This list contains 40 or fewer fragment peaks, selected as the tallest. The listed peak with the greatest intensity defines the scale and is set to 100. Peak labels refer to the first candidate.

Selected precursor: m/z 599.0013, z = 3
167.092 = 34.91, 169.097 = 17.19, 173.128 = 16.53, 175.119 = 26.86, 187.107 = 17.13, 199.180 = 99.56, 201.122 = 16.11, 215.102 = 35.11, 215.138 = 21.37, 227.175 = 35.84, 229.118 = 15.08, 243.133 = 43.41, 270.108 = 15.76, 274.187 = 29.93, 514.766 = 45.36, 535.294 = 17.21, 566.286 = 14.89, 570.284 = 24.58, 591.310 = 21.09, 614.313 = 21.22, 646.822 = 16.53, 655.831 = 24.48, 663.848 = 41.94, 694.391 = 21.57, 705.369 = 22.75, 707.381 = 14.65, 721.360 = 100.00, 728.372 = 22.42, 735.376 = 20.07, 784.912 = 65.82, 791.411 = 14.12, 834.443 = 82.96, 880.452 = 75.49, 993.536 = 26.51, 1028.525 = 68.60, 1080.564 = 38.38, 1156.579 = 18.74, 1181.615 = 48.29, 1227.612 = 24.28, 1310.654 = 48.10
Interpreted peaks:
y1 175.119
y2 274.187
y4 535.294
y6 721.360
y7 834.443
y8 1028.525
y8^2 514.766
y9 1156.579
y10 1227.612
y10^2 614.313
y11^2 663.848
y12^2 728.372
y13^2 784.912
b2 227.175
y9-NH3^2 570.284
a2 199.180
int. EV-CO 201.122
int. LE-CO 215.138
int. EV 229.118
int. LE 243.133
Top candidate: LILEVAQH(+57.02)LGENFVR 90%
Elemental formula: C81H131N23O23
Theoretical neutral mass: 1793.9788 Da
Precursor error: +1.8 ppm
Intensity explained: 60%
Measured neutral mass: 1793.982 Da

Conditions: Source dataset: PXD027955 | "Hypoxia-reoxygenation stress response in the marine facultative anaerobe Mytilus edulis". The sample comes from Mytilus edulis. Proteins were proteolysed with trypsin. The mass spectrometer was Q Exactive.